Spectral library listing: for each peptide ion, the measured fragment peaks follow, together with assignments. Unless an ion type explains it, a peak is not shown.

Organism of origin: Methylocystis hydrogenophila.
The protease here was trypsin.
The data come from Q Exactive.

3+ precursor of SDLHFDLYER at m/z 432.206
110.072	999	immonium H
120.081	893	immonium F
136.076	655	immonium Y
158.093	56	y(1)-NH3
175.072	275	a(2)
175.119	608	y(1)
203.066	221	b(2)
223.156	137	internal LH-CO
251.150	449	internal LH
257.139	64	internal HF-CO
263.103	49	internal FD
285.134	104	internal HF
286.150	66	y(2)-H2O
287.136	65	y(2)-NH3
304.162	492	y(2)
339.166	68	y(5)-H2O(2+)
358.156	48	b(6)(2+)
366.177	194	internal DLH
400.160	139	internal HFD
425.215	85	a(4)
453.209	126	b(4)
467.225	757	y(3)
481.231	71	y(7)-H2O(2+)
490.235	748	y(7)(2+)
513.245	190	internal DLHF
546.778	99	y(8)(2+)
580.309	359	y(4)
595.285	70	y(9)-H2O(2+)
604.292	151	y(9)(2+)
695.335	338	y(5)
715.305	299	b(6)
828.390	56	b(7)
842.404	895	y(6)
979.469	78	y(7)
How sure: firm

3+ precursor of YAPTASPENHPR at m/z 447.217
102.056	30	immonium E
110.072	148	immonium H
131.082	65	internal AS-CO
136.076	999	immonium Y
141.102	31	internal AP-CO
145.098	45	internal TA-CO
157.097	191	internal SP-CO
159.077	144	internal AS
167.082	95	internal SP-H2O
169.097	27	internal AP
173.092	63	internal TA
175.119	90	y(1)
185.092	197	internal SP
199.108	25	internal PT
205.119	57	y(3)(2+)
207.113	643	a(2)
227.104	35	internal PE
235.107	218	b(2)
238.119	135	internal ASP-H2O
242.115	26	internal TAS-H2O
253.626	20	y(4)-NH3(2+)
256.129	128	internal ASP
260.124	90	internal TAS
262.141	69	y(4)(2+)
272.172	334	y(2)
341.145	25	internal PEN
357.177	150	internal PTAS
366.677	47	y(6)-NH3(2+)
369.184	682	y(10)(3+)
375.189	620	y(6)(2+)
409.232	76	y(3)
495.742	126	y(9)-H2O(2+)
504.747	202	y(9)(2+)
523.273	141	y(4)
544.270	53	y(10)-H2O(2+)
553.273	142	y(10)(2+)
652.314	66	y(5)
732.341	42	y(6)-NH3
749.369	821	y(6)
990.478	13	y(9)-H2O
991.461	20	y(9)-NH3
1008.485	150	y(9)
How sure: firm

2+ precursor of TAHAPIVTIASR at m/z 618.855
86.097	149	immonium L/I
110.072	382	immonium H
141.103	17	internal AP-CO
145.099	17	a(2)
155.082	21	b(2)-H2O
169.099	23	internal AP
173.094	19	b(2)
175.119	47	y(1)
181.108	83	internal AH-CO
201.124	25	internal VT
209.103	331	internal AH
272.163	15	internal IAS
280.142	25	internal AHA
282.182	102	internal API
292.140	53	b(3)-H2O
310.151	505	b(3)
353.194	71	a(4)
363.180	14	b(4)-H2O
371.231	16	y(7)-H2O(2+)
381.188	285	b(4)
428.767	14	y(8)(2+)
532.814	161	y(10)(2+)
547.321	40	y(5)
568.328	35	y(11)(2+)
609.849	17	p-H2O(2+)
646.388	31	y(6)
759.473	23	y(7)
838.515	14	y(8)-H2O
839.497	17	y(8)-NH3
856.524	999	y(8)
927.562	320	y(9)
1064.622	20	y(10)
How sure: firm

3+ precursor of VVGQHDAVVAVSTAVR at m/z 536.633
143.118	317	internal AV-CO
171.113	247	internal AV
171.149	398	a(2)
175.119	131	y(1)
187.108	44	internal VS
199.144	207	b(2)
257.162	48	y(2)-NH3
258.147	44	internal AVS
270.181	136	internal AVV
274.188	41	y(2)
328.195	35	y(3)-NH3
345.225	102	y(3)
354.175	57	b(7)(2+)
369.250	36	internal VVAV
403.711	84	b(8)(2+)
423.197	32	internal HDAV
438.174	31	internal GQHD
446.273	251	y(4)
453.245	52	b(9)(2+)
488.766	31	b(10)(2+)
533.304	999	y(5)
612.843	48	y(12)(2+)
632.371	545	y(6)
636.309	53	b(6)
679.353	61	a(7)
689.339	37	b(7)-H2O
703.410	579	y(7)
705.382	50	y(14)(2+)
707.347	403	b(7)
788.406	33	b(8)-H2O
802.478	200	y(8)
806.416	719	b(8)
905.484	266	b(9)
976.520	279	b(10)
1087.611	35	y(11)
How sure: firm

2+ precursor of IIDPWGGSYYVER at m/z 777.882
136.076	56	immonium Y
159.092	279	immonium W
175.119	172	y(1)
185.092	103	internal DP-CO
199.181	546	a(2)
201.124	26	internal ID-CO
213.088	113	internal DP
227.175	179	b(2)
229.119	31	internal ID
256.144	219	internal PW-CO
284.139	264	internal PW
304.161	47	y(2)
326.173	27	internal IDP
341.161	34	internal PWG
342.203	172	b(3)
398.182	14	internal PWGG
399.168	88	internal DPW
403.233	48	y(3)
439.255	26	b(4)
456.186	44	internal DPWG
550.243	88	y(9)-NH3(2+)
558.758	74	y(9)(2+)
566.296	63	y(4)
598.281	28	y(10)-H2O(2+)
607.285	693	y(10)(2+)
664.801	101	y(11)(2+)
682.361	13	b(6)
729.355	61	y(5)
816.387	96	y(6)
873.411	253	y(7)
912.419	12	y(8)-H2O
930.431	999	y(8)
1116.511	395	y(9)
1196.548	26	y(10)-NH3
1213.564	754	y(10)
1328.592	372	y(11)
How sure: firm

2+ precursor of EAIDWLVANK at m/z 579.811
84.045	67	immonium E-H2O
84.081	53	immonium K-NH3
86.097	999	immonium L/I
102.055	102	a(1)
129.102	209	y(1)-H2O
130.087	51	y(1)-NH3
143.118	21	internal VA-CO
147.113	152	y(1)
157.134	60	internal AI-CO
159.092	295	immonium W
171.113	46	internal VA
173.092	246	a(2)
183.077	132	b(2)-H2O
185.129	45	internal AI
185.165	31	internal LV-CO
186.088	12	internal AN
201.087	319	b(2)
201.123	66	internal ID-CO
213.159	22	internal LV
229.118	114	internal ID
244.129	63	y(2)-NH3
261.156	208	y(2)
274.119	56	internal DW-CO
296.160	92	b(3)-H2O
302.113	130	internal DW
314.172	35	b(3)
315.167	37	y(3)-NH3
332.193	393	y(3)
357.203	30	y(6)-NH3(2+)
411.187	122	b(4)-H2O
415.198	159	internal IDW
429.200	14	b(4)
431.261	320	y(4)
470.276	12	internal WLVA
514.268	43	internal DWLV
544.345	275	y(5)
597.265	96	b(5)-H2O
615.283	15	b(5)
730.426	226	y(6)
845.452	363	y(7)
958.536	106	y(8)
How sure: firm